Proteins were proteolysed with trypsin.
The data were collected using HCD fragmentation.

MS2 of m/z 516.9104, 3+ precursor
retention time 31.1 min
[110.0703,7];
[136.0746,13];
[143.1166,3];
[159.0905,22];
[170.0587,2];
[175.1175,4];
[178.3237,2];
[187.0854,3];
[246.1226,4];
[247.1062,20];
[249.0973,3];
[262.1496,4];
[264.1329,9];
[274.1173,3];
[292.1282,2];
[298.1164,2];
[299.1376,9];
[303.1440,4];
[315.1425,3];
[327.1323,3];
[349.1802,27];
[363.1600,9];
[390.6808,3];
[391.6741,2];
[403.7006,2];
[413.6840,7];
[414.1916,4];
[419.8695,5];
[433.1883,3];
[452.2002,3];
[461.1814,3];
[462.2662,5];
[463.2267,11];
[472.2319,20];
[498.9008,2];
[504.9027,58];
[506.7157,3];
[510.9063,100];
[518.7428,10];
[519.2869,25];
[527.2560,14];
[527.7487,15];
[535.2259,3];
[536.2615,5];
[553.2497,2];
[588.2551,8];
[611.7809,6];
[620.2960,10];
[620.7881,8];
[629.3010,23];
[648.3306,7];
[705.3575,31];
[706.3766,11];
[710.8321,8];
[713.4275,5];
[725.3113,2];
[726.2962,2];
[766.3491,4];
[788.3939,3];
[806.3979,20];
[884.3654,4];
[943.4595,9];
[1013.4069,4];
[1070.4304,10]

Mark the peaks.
[(510.91, "precursor-H2O³⁺"), (705.36, "y(7)"), (349.18, "y(3)"), (519.29, "y(5)"), (629.30, "y(11)²⁺"), (159.09, "immonium W"), (806.40, "y(8)"), (472.23, "y(9)²⁺"), (527.75, "y(10)-NH3²⁺"), (527.26, "y(10)-H2O²⁺"), (136.07, "immonium Y"), (463.23, "y(9)-H2O²⁺"), (1070.43, "b(9)-NH3"), (620.30, "y(11)-H2O²⁺"), (943.46, "y(9)"), (363.16, "b(5)-H2O²⁺"), (264.13, "a(2)"), (710.83, "y(12)²⁺"), (588.26, "b(4)-H2O"), (620.79, "y(11)-NH3²⁺"), (110.07, "immonium H"), (648.33, "y(6)"), (413.68, "b(6)-H2O²⁺"), (536.26, "y(10)²⁺"), (419.87, "y(11)³⁺"), (462.27, "y(4)"), (175.12, "y(1)"), (1013.41, "b(8)-NH3"), (884.37, "b(7)-NH3"), (262.15, "y(2)"), (274.12, "b(2)-H2O"), (506.72, "b(8)-H2O²⁺"), (461.18, "b(3)-NH3"), (788.39, "y(8)-H2O"), (315.14, "internal-WQ"), (452.20, "internal-WQH"), (535.23, "b(9)-H2O²⁺"), (292.13, "b(2)"), (553.25, "internal-WQHT"), (725.31, "b(5)-H2O"), (403.70, "y(8)²⁺"), (726.30, "b(5)-NH3")]

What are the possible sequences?
1) QYWQHTGEGISSR | near certain, 99%